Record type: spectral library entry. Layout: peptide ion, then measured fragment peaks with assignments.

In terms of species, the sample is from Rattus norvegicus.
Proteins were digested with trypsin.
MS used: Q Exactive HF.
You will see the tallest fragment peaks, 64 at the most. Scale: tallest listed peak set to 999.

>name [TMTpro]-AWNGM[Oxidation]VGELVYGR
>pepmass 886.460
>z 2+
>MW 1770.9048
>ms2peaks
110.071 (37)
120.081 (22)
136.076 (30) (Y immonium)
138.055 (44)
175.119 (52) (y1)
204.087 (26)
230.170 (47)
232.140 (19) (y2)
233.180 (23)
305.215 (61) (tag ion)
323.225 (36)
348.257 (45) (a1)
376.252 (113) (b1)
376.287 (35)
378.179 (32) (y3-17)
395.204 (25) (y3)
404.283 (82)
451.320 (27)
534.337 (22) (a2)
562.331 (33) (b2)
607.356 (56) (y5)
648.379 (20) (a3)
676.374 (35) (b3)
718.388 (16) (y6-18)
733.397 (35) (b4)
793.420 (44) (y7)
816.433 (25) (b5-64)
861.491 (59)
880.431 (36) (b5)
890.474 (16)
892.489 (38) (y8)
915.501 (25) (b6-64)
975.527 (18) (y9-64)
1032.548 (57) (y10-64)
1101.565 (39) (b8-64)
1129.565 (15)
1146.591 (73) (y11-64)
1165.562 (14) (b8)
1214.651 (20) (b9-64)
1313.718 (20) (b10-64)
1332.670 (123) (y12-64)
1367.763 (149)
1396.672 (24) (y12)
1403.708 (39)
1475.744 (24)
1478.752 (46)
1529.754 (38)
1534.769 (88)
1546.776 (380)
1552.795 (709)
1575.774 (40)
1580.787 (27) (b12-17)
1598.760 (47)
1610.753 (69)
1610.906 (26)
1614.761 (51)
1614.920 (52)
1617.785 (38)
1621.879 (16)
1665.867 (48)
1690.885 (62)
1707.914 (999)
1756.887 (35)
1771.043 (150)
Estimated confidence: 99%

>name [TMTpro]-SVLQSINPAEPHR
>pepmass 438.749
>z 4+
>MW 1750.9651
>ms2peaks
110.071 (419) (H immonium)
114.091 (99)
120.081 (70)
141.102 (78)
156.077 (56)
159.113 (932)
169.097 (84)
175.119 (239) (y1)
183.113 (55)
187.108 (196)
205.119 (52) (y3^2+)
207.124 (55)
230.171 (36)
235.119 (60)
242.150 (55)
251.147 (73)
295.151 (34) (y2-17)
298.140 (45) (int. PAE)
305.215 (152) (tag ion)
311.173 (149)
323.225 (890)
364.252 (146) (a1)
388.289 (61)
392.205 (83) (y3-17)
409.231 (577) (y3)
418.296 (42)
420.242 (39)
444.290 (37)
451.320 (118)
477.336 (83)
503.279 (69)
505.296 (35)
505.330 (84)
520.263 (94) (y4-18)
520.305 (128)
522.357 (81)
538.273 (242) (y4)
548.301 (39)
556.332 (74)
588.367 (41)
605.395 (32)
609.311 (243) (y5)
619.374 (166)
633.390 (206)
689.336 (49) (y6-17)
706.364 (999) (y6)
730.406 (84)
747.432 (68)
784.444 (32)
820.406 (99) (y7)
831.372 (34)
832.378 (56)
860.517 (99)
874.576 (43)
913.486 (34)
970.543 (39)
1099.566 (32)
1120.645 (34)
1196.615 (65)
1293.668 (77)
1325.732 (58) (b10-18)
1593.841 (77)
1597.857 (189)
1753.981 (345)
Estimated confidence: 95%

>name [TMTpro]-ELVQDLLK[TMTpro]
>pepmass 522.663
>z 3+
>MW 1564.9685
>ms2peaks
110.071 (45)
120.081 (45)
136.076 (11)
181.061 (19)
198.087 (14)
199.071 (16)
199.181 (27)
201.123 (62) (int. DL-28)
216.098 (23) (int. QD-28)
226.082 (48)
227.066 (89)
228.134 (29) (int. VQ)
229.118 (18) (int. DL)
230.170 (103)
232.177 (21)
233.180 (37)
244.093 (205) (int. QD)
294.145 (18)
305.215 (84) (tag ion)
311.171 (11)
323.225 (11)
326.135 (37)
339.166 (10)
343.161 (52) (int. VQD)
357.177 (20) (int. QDL)
388.289 (43)
406.262 (23) (a1)
418.298 (12)
433.254 (13)
434.257 (346) (b1)
440.283 (13)
450.317 (42)
451.320 (927) (y1)
461.305 (17)
519.346 (71) (a2)
529.330 (19) (b2-18)
546.336 (41)
547.341 (999) (b2)
563.401 (28)
564.404 (711) (y2)
605.394 (12)
618.415 (83) (a3)
628.399 (16) (b3-18)
645.406 (28)
646.410 (824) (b3)
657.404 (12)
663.436 (17)
677.489 (107) (y3)
774.467 (94) (b4)
792.515 (132) (y4)
794.404 (10)
817.507 (12)
872.469 (52) (b5-17)
888.492 (30)
889.495 (857) (b5)
902.563 (22) (y5-18)
903.547 (17) (y5-17)
920.574 (15) (y5)
974.585 (11) (a6)
985.552 (10) (b6-17)
1002.580 (57) (b6)
Estimated confidence: 99%